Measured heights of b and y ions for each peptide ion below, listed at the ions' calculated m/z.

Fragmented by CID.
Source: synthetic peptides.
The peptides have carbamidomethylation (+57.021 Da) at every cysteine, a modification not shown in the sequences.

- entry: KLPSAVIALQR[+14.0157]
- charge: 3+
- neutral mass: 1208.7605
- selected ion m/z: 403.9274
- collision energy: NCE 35
No.	Mass	Rel. Int. %	ion
1	189.1346	10	y1
2	215.6423	8	y3++
3	242.1863	4	b2
4	251.1608	27	y4++
5	298.6920	19	b6++
6	307.7029	58	y5++
7	317.1932	45	y2
8	355.2340	88	b7++
9	357.2371	4	y6++
10	390.7525	100	b8++
11	392.7556	2	y7++
12	426.2711	1	b4
13	430.2773	82	y3
14	447.2946	34	b9++
15	484.7980	2	y9++
16	497.3082	15	b5
17	501.3144	65	y4
18	511.3239	16	b10++
19	541.3400	2	y10++
20	596.3766	56	b6
21	614.3984	15	y5
22	709.4607	18	b7
23	780.4978	7	b8
END

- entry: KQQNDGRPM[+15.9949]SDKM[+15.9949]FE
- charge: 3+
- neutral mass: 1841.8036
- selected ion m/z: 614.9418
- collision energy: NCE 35
No.	Mass	Rel. Int. %	ion
1	295.1288	42	y2
2	414.2096	17	b7++
3	442.1642	8	y3
4	499.2623	8	b4
5	508.7068	25	y8++
6	536.2537	8	b9++
7	570.2592	25	y4
8	579.7697	17	b10++
9	637.2831	25	b11++
10	672.7816	8	y11++
11	701.3306	100	b12++
12	729.8030	17	y12++
13	774.8483	33	b13++
14	793.8323	58	y13++
15	827.4119	25	b7
16	848.3825	42	b14++
17	857.8616	92	y14++
18	1016.4064	8	y8
END

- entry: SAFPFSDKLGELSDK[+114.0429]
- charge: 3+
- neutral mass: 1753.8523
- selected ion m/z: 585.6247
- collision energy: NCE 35
No.	Mass	Rel. Int. %	ion
1	261.1557	7	y1
2	306.1448	7	b3
3	463.2147	2	y3
4	576.2988	2	y4
5	646.8297	1	b12++
6	676.8383	2	y11++
7	725.3646	100	y12++
8	747.8592	2	b14++
9	762.3628	1	y6
10	798.8989	19	y13++
END

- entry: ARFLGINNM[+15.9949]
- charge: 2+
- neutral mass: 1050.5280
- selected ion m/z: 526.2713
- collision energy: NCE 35
No.	Mass	Rel. Int. %	ion
1	166.0532	4	y1
2	228.1455	4	b2
3	244.6526	2	b4++
4	280.0962	13	y2
5	375.2139	6	b3
6	394.1391	52	y3
7	443.7483	8	b8++
8	488.2980	44	b4
9	490.7527	6	y8++
10	507.2232	8	y4
11	545.3195	9	b5
12	564.2446	26	y5
13	658.4035	100	b6
14	677.3287	8	y6
15	772.4464	24	b7
16	824.3971	9	y7
17	886.4894	15	b8
END

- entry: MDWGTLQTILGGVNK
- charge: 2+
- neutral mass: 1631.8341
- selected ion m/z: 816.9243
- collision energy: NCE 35
No.	Mass	Rel. Int. %	ion
1	247.0747	2	b2
2	261.1557	11	y2
3	360.2242	5	y3
4	417.2456	16	y4
5	433.1540	8	b3
6	474.2671	80	y5
7	490.1755	10	b4
8	572.3402	2	y11++
9	587.3511	84	y6
10	591.2231	17	b5
11	693.8906	100	y13++
12	700.4352	23	y7
13	704.3073	37	b6
14	751.4041	9	y14++
15	801.4828	61	y8
16	832.3658	18	b7
17	929.5414	69	y9
18	933.4135	12	b8
19	1042.6255	38	y10
20	1046.4976	32	b9
21	1143.6732	18	y11
22	1159.5817	41	b10
23	1200.6947	36	y12
24	1216.6030	14	b11
25	1273.6245	4	b12
26	1372.6930	19	b13
27	1386.7739	3	y13
28	1486.7358	8	b14
29	1501.8009	2	y14
END

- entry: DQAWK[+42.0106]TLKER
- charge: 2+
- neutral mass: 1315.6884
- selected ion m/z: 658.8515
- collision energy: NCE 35
No.	Mass	Rel. Int. %	ion
1	244.0928	20	b2
2	304.1616	15	y2
3	315.1299	23	b3
4	386.6848	1	b6++
5	408.7505	3	y6++
6	432.2565	23	y3
7	501.2092	34	b4
8	537.3087	62	y8++
9	545.3406	18	y4
10	571.7957	2	b9++
11	601.3380	100	y9++
12	646.3882	58	y5
13	671.3148	5	b5
14	772.3624	4	b6
15	816.4938	64	y6
16	885.4465	5	b7
17	1002.5731	40	y7
18	1013.5414	2	b8
19	1073.6102	30	y8
20	1142.5841	21	b9
END

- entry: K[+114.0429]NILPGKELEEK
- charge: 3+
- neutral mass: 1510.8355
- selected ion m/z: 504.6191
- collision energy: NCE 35
No.	Mass	Rel. Int. %	ion
1	147.1128	1	y1
2	259.6447	1	y4++
3	276.1554	50	y2
4	340.7081	4	b5++
5	357.1881	11	b2
6	369.2189	1	b6++
7	388.2134	4	y6++
8	405.1980	2	y3
9	416.7242	3	y7++
10	433.2664	2	b7++
11	465.2505	100	y8++
12	470.2722	38	b3
13	497.7876	15	b8++
14	518.2820	7	y4
15	521.7926	21	y9++
16	554.3297	6	b9++
17	578.3346	33	y10++
18	583.3562	47	b4
19	618.8510	79	b10++
20	635.3561	35	y11++
21	647.3246	19	y5
22	680.4090	4	b5
23	683.3723	11	b11++
24	737.4304	4	b6
25	775.4196	2	y6
26	832.4411	3	y7
27	865.5254	2	b7
28	929.4938	25	y8
29	1042.5779	2	y9
END